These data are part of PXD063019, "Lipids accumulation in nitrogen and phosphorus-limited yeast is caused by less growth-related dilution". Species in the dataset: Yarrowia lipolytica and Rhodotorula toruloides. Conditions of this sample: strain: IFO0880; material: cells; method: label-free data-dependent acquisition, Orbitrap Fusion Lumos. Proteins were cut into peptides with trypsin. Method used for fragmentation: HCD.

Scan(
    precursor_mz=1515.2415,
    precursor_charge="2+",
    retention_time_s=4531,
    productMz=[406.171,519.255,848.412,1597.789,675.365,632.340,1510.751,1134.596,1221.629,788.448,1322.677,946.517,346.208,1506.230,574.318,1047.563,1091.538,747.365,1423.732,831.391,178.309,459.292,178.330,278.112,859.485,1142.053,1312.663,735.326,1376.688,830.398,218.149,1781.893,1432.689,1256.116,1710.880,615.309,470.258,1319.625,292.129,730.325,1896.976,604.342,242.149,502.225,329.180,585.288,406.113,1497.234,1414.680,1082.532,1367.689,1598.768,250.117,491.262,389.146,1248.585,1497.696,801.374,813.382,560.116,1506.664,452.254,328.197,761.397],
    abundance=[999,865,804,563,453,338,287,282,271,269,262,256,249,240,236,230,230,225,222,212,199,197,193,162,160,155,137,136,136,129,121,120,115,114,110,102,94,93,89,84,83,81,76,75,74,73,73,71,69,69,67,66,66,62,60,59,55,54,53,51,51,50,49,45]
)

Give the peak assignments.
218.149 y2 | 346.208 y3 | 459.292 y4 | 574.318 y5 | 675.365 y6 | 788.448 y7 | 859.485 y8 | 946.517 y9 | 1047.563 y10 | 1134.596 y11 | 1221.629 y12 | 1322.677 y13 | 1423.732 y14 | 1510.751 y15 | 1597.789 y16 | 1710.880 y17 | 1781.893 y18 | 1091.538 y22 2+ | 1142.053 y23 2+ | 1256.116 y25 2+ | 1312.663 y26 2+ | 1376.688 y27 2+ | 278.112 b2 | 406.171 b3 | 519.255 b4 | 632.340 b5 | 747.365 b6 | 848.412 b7 | 1432.689 b13 | 328.197 y3-H2O | 329.180 y3-NH3 | 1082.532 y22-H2O 2+ | 1367.689 y27-H2O 2+ | 389.146 b3-NH3 | 502.225 b4-NH3 | 615.309 b5-NH3 | 830.398 b7-H2O | 831.391 b7-NH3 | 1414.680 b13-H2O | 250.117 a2 | 491.262 a4 | 604.342 a5 | 1506.230 prec-H2O 2+ | 242.149 int. QI | 292.129 int. YQ | 470.258 int. QILD | 585.288 int. PSTDAL

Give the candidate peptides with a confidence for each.
NYQILDTPSTDALSSTTSSTSALTDIQAK (99%)